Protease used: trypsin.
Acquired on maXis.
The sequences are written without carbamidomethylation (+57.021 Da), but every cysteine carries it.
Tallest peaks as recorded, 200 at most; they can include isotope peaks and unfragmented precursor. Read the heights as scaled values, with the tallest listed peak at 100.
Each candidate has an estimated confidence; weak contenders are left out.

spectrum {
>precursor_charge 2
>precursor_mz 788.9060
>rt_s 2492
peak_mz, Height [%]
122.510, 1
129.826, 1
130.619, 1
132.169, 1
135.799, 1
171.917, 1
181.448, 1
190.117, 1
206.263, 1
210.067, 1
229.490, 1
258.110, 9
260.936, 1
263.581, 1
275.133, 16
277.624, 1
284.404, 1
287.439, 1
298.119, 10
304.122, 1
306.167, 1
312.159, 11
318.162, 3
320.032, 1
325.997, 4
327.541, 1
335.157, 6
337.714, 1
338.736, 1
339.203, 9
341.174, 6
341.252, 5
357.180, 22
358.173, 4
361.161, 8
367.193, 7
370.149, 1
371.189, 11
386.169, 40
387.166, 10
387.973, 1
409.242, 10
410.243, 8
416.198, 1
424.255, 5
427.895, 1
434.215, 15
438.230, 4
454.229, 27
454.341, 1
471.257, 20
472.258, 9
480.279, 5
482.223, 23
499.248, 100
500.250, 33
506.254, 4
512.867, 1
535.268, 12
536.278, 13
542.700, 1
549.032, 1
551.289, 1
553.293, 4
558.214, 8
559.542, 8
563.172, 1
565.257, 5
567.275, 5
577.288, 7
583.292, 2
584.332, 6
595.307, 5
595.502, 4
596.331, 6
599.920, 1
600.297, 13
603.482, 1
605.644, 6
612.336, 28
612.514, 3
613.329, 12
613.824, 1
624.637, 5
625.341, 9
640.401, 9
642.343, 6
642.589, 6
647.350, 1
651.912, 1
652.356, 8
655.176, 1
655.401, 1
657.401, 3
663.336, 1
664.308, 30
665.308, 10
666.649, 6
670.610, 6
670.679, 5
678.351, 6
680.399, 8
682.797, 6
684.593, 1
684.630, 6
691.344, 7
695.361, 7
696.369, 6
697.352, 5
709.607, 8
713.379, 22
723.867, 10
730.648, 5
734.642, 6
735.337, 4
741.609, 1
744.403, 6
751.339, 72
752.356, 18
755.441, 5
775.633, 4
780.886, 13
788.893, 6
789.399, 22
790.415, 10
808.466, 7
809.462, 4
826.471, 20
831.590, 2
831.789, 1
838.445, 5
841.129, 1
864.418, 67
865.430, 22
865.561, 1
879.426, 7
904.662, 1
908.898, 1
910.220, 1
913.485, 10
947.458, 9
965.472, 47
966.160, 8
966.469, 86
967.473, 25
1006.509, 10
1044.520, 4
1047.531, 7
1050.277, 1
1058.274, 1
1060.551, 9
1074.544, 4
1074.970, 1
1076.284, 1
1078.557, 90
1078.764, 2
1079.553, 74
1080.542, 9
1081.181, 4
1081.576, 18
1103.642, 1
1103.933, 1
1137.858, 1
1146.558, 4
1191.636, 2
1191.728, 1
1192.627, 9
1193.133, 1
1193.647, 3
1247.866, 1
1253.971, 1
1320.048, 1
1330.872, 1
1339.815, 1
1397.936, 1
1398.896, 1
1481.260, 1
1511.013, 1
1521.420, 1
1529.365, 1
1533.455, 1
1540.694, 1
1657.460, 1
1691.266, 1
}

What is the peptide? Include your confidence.
#1 AADQIITLSETVCR [99%]

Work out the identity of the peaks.
- y3, 434.22
- y4, 535.27
- y5, 664.31
- y6, 751.34
- y7, 864.42
- y8, 965.47
- y9, 1078.56
- y10, 1191.64
- y10²⁺, 596.33
- b3, 258.11
- b4, 386.17
- b5, 499.25
- b6, 612.34
- b7, 713.38
- b8, 826.47
- b9, 913.49
- y8-H2O, 947.46
- y9-H2O, 1060.55
- b5-NH3, 482.22
- b6-NH3, 595.31
- b7-H2O, 695.36
- b8-H2O, 808.47
- a4, 358.17
- a5, 471.26
- a5 13C, 472.26
- b5 13C, 500.25
- y5 13C, 665.31
- b7-H2O 13C, 696.37
- b8-H2O 13C, 809.46
- y7 13C, 865.43
- y9 13C, 1079.55

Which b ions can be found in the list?
b3, b4, b5, b6, b7, b8 and b9.

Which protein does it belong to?
Urokinase plasminogen activator surface receptor (PLAUR, Q05588, Bos taurus), residues 79 to 92; it is shared, with other genes numbering 1.

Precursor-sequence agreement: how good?
Compared with the calculated m/z (788.9036), the error amounts to +3.0 ppm.